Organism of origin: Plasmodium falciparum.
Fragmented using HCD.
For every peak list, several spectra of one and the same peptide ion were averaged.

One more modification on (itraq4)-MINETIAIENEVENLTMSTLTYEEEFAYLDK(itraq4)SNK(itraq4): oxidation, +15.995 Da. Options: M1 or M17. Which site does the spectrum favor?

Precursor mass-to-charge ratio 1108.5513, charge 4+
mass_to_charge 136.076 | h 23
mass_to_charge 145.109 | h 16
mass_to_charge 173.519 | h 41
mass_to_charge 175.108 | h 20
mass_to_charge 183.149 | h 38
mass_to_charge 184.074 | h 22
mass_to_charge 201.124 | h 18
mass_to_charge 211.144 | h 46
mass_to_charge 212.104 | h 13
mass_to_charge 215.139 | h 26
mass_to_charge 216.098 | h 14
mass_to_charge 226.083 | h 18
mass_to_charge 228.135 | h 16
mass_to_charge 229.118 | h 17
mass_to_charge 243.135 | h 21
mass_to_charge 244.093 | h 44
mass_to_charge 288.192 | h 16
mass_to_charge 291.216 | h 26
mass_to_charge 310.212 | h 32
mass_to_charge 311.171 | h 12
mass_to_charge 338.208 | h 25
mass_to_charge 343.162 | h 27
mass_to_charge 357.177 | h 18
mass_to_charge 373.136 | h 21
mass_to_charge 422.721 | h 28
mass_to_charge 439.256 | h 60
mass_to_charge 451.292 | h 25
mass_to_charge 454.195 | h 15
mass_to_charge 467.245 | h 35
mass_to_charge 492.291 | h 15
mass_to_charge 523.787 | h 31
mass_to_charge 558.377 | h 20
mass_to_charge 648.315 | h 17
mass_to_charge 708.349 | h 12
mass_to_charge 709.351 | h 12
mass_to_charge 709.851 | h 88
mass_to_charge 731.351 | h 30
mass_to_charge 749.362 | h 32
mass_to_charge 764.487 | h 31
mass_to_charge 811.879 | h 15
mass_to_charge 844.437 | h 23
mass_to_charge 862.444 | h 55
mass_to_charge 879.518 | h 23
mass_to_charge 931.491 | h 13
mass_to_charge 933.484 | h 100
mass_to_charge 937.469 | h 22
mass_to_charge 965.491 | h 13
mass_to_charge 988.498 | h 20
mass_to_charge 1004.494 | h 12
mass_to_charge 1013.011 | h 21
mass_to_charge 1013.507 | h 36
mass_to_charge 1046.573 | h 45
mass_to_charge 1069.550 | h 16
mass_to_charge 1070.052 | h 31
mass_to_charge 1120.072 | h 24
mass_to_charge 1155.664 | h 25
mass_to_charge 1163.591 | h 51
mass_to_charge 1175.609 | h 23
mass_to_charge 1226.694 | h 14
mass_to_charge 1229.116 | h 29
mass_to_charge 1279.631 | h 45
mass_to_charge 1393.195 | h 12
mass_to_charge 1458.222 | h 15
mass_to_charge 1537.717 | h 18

Fits M1, not M17: b6 at 862.444, b7 at 933.484 and b8 at 1046.573. Assigned site M1: (itraq4)-M(ox)INETIAIENEVENLTMSTLTYEEEFAYLDK(itraq4)SNK(itraq4).

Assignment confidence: 0.99
Peak assignments: 136.076 = imm(Y) | 145.109 = intact tag | 201.124 = internal-EV-CO | 215.139 = internal-TI | 216.098 = internal-NE-CO | 226.083 = internal-NE-H2O | 228.135 = internal-IN | 229.118 = internal-EV | 243.135 = internal-IE | 244.093 = internal-NE | 291.216 = y1 | 343.162 = internal-NEV | 357.177 = internal-INE | 373.136 = internal-ENE | 492.291 = y3 | 648.315 = b4 | 731.351 = b5-H2O | 749.362 = b5 | 764.487 = y4 | 844.437 = b6-H2O | 862.444 = b6 | 879.518 = y5 | 933.484 = b7 | 1004.494 = y14-NH3++ | 1013.011 = y14++ | 1013.507 = y14++ M+1 | 1046.573 = b8 | 1069.550 = y15++ | 1070.052 = y15++ M+1 | 1120.072 = y16++ | 1155.664 = y7 | 1163.591 = y17++ | 1175.609 = b9 | 1226.694 = y8 | 1229.116 = y18++ | 1279.631 = y19++ | 1393.195 = y21++